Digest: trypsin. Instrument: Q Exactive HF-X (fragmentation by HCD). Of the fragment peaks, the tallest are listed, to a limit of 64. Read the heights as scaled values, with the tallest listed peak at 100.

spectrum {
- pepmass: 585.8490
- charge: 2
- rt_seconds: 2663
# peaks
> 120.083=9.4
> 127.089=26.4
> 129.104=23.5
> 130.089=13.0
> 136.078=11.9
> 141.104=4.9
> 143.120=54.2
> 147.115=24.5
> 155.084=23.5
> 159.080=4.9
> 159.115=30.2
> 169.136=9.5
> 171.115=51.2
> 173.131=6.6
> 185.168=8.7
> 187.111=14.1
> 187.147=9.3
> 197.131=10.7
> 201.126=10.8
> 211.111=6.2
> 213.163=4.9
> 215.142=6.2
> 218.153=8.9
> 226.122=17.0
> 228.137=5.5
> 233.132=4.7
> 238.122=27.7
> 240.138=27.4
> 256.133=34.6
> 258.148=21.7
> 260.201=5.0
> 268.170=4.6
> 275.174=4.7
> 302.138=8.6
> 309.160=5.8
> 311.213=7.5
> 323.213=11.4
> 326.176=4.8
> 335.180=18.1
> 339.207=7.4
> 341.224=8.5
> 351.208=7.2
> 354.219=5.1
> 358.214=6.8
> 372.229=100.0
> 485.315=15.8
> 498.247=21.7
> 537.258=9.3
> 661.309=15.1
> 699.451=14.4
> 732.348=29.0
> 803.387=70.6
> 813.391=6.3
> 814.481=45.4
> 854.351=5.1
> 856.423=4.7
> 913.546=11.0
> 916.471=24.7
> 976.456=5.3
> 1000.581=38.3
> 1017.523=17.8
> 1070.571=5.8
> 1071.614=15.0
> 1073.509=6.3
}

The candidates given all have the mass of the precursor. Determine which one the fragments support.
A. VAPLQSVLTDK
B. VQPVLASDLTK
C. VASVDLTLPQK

Best fit: C

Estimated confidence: 0.99
What each peak is: {"147.115": "y1", "275.174": "y2", "372.229": "y3", "485.315": "y4", "699.451": "y6", "814.481": "y7", "913.546": "y8", "1000.581": "y9", "1071.614": "y10", "171.115": "b2", "258.148": "b3", "129.104": "y1-H2O", "130.089": "y1-NH3", "354.219": "y3-H2O", "341.224": "y6-H2O^2", "240.138": "b3-H2O", "339.207": "b4-H2O", "143.120": "a2", "159.080": "AS internal", "159.115": "SV-CO internal", "187.111": "SV internal", "187.147": "LT-CO internal", "197.131": "LT-H2O internal", "215.142": "LT internal", "226.122": "PQ internal", "302.138": "SVD internal"}
Probable second peptide in the scan: GPTIAAYYGMK, charge 2, m/z 586.31; its peaks: b2 155.084, b3 256.133, y3 335.180, y4 498.247, y5 661.309, y6 732.348, y7 803.387, y8 916.471, y9 1017.523